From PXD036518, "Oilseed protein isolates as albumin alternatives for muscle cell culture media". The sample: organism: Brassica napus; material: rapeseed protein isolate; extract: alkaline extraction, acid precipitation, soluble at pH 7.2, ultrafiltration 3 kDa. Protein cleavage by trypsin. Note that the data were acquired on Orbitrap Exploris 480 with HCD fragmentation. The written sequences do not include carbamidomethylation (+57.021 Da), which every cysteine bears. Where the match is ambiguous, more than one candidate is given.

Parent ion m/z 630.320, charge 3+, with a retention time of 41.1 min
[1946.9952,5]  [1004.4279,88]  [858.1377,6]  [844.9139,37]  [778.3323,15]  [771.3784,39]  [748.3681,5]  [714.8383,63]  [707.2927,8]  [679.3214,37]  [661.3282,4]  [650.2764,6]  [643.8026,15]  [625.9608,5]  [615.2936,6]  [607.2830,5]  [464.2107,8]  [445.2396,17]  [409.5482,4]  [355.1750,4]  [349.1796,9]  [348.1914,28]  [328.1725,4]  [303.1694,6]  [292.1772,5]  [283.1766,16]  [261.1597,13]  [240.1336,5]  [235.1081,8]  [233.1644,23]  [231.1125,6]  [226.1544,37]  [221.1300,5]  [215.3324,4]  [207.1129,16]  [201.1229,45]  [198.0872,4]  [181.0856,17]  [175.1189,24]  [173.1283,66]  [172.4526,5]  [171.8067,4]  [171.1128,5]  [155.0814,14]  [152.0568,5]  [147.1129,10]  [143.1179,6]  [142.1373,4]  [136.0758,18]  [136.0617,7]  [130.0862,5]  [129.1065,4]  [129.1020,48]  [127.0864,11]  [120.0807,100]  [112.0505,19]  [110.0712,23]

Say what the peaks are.
m/z 120.08: imm(F)
m/z 1004.43: y_10
m/z 173.13: a_2
m/z 714.84: y_15^2
m/z 201.12: b_2
m/z 771.38: y_16^2
m/z 226.15: int(PK)
m/z 844.91: y_17^2
m/z 679.32: y_14^2
m/z 348.19: b_3
m/z 175.12: y_1
m/z 233.16: int(LF-CO)
m/z 283.18: int(GPK)
m/z 778.33: y_8
m/z 643.80: y_13^2
m/z 155.08: int(GP)
m/z 261.16: int(LF)
m/z 127.09: int(GP-CO)
m/z 349.18: y_3
m/z 464.21: y_4
m/z 707.29: y_7
m/z 650.28: y_6
m/z 615.29: y_12^2

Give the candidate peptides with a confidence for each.
SLFIAAGPKPEAGGEDSSR (99%)